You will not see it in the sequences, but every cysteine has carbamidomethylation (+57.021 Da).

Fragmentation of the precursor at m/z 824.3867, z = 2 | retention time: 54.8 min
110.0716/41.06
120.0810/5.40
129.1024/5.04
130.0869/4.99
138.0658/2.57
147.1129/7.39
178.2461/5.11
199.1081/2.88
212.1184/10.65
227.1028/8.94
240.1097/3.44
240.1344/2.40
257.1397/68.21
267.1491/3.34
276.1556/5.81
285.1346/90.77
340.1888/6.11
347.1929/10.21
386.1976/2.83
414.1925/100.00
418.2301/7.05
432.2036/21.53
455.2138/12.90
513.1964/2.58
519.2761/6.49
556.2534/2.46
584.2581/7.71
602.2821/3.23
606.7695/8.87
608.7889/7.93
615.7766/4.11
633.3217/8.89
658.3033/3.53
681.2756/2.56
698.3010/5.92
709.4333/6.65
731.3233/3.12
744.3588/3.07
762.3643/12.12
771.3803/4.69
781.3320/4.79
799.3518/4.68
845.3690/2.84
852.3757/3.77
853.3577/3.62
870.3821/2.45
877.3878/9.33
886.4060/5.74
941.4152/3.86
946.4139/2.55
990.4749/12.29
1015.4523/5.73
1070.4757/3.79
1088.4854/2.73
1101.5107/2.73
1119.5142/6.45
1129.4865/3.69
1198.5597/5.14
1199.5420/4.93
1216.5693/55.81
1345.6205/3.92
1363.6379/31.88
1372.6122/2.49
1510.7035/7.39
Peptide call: HFFPELDENTAAEK
Confidence in the match: very strong
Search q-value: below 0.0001
Observed mass: 1646.759 Da
Residues the ladder does not order: none
Fragment ions: 110.0716 imm. H; 120.0810 imm. F; 129.1024 y1-H2O; 130.0869 y1-NH3; 147.1129 y1; 199.1081 internal-PE-CO; 227.1028 internal-PE; 257.1397 a2; 276.1556 y2; 285.1346 b2; 340.1888 internal-PEL; 347.1929 y3; 414.1925 b3-H2O; 418.2301 y4; 432.2036 b3; 455.2138 internal-PELD; 519.2761 y5; 584.2581 internal-PELDE; 606.7695 b10-H2O²⁺; 608.7889 y11²⁺; 615.7766 b10²⁺; 633.3217 y6; 658.3033 b5; 698.3010 internal-PELDEN; 744.3588 y7-H2O; 762.3643 y7; 771.3803 b6; 877.3878 y8; 886.4060 b7; 990.4749 y9; 1015.4523 b8; 1101.5107 y10-H2O; 1119.5142 y10; 1129.4865 b9; 1198.5597 y11-H2O; 1199.5420 y11-NH3; 1216.5693 y11; 1345.6205 y12-H2O; 1363.6379 y12; 1372.6122 b12; 1510.7035 y13

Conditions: Species sampled: Moorella thermoacetica ATCC 39073. Conditions of this sample: strain: ATCC 39073. Enzymatic digestion was performed using trypsin. Fragmentation: HCD; instrument: Orbitrap Fusion Lumos.